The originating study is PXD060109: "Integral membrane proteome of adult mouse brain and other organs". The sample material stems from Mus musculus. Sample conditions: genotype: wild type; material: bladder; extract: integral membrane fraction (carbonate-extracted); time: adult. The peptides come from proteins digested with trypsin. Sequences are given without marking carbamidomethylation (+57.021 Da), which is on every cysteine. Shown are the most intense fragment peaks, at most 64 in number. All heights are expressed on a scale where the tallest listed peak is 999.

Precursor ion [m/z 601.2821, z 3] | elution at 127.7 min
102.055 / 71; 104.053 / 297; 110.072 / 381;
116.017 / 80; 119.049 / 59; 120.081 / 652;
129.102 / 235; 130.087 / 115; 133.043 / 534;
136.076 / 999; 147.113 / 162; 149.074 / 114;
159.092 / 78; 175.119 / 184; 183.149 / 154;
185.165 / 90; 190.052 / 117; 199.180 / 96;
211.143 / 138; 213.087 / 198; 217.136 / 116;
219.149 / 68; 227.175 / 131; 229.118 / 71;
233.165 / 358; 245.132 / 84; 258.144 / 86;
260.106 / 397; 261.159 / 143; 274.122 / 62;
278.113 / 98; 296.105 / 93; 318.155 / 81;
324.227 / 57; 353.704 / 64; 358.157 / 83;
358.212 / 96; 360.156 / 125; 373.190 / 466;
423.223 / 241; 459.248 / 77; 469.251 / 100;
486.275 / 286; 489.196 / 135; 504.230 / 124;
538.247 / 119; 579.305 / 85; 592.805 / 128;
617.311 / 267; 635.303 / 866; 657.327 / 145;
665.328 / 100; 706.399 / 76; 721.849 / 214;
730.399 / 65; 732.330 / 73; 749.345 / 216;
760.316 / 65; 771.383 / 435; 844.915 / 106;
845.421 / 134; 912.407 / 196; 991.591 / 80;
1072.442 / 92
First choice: MQLIMLCYNPDFEK, probability 99%
Modified residues: only the fixed ones; Molecular formula: C80H124N18O23S3; Share of listed intensity explained: 64%; Backbone bonds with an ion: 11 of 13; Source protein: Glutathione S-transferase Mu 1 (Gstm1, P10649); Taxon: Mus musculus; Measured neutral mass: 1800.824 Da
Labelled peaks:
y1	147.113
y3	423.223
y4	538.247
y5	635.303
y5++	318.155
y6	749.345
y7	912.407
y8	1072.442
b2	260.106
b3	373.190
b4	486.275
b5	617.311
b6	730.399
y1-H2O	129.102
y1-NH3	130.087
y2-H2O	258.144
b4-NH3	469.251
int LI-CO	199.180
int PD	213.087
int IM-CO	217.136
int LI	227.175
int IM	245.132
int LC	274.122
int YN	278.113
int PDF	360.156
int PDFE	489.196
immonium E	102.055
immonium M	104.053
immonium F	120.081
immonium C(cam)	133.043
immonium Y	136.076